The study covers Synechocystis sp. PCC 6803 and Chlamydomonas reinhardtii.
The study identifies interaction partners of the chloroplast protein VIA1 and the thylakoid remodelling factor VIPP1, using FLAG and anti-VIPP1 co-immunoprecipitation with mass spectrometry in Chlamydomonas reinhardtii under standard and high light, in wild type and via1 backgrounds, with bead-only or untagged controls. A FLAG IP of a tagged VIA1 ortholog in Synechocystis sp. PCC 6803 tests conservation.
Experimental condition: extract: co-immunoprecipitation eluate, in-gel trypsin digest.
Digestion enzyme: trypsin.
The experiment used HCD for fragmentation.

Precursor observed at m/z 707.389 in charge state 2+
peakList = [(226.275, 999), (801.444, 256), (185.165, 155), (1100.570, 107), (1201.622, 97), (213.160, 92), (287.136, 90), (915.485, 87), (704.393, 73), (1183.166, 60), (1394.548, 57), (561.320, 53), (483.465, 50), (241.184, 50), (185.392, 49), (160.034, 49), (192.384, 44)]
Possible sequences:
1. LVTGQNPASSAAVAK 90%
Elemental formula: C60H104N18O21; Monoisotopic mass: 1412.7623 Da; Share of listed intensity explained: 40%; Backbone bonds with an ion: 5 of 14; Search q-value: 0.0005; From protein: DJ-1/PfpI domain-containing protein (CHLRE_01g004950v5, A8JFZ4); Precursor neutral mass: 1412.763 Da
Peak identities:
704.393 → y8
801.444 → y9 +P
915.485 → y10 +N
1100.570 → y12 +GQ
1201.622 → y13 +T
213.160 → b2 +LV
185.165 → a2
287.136 → internal TGQ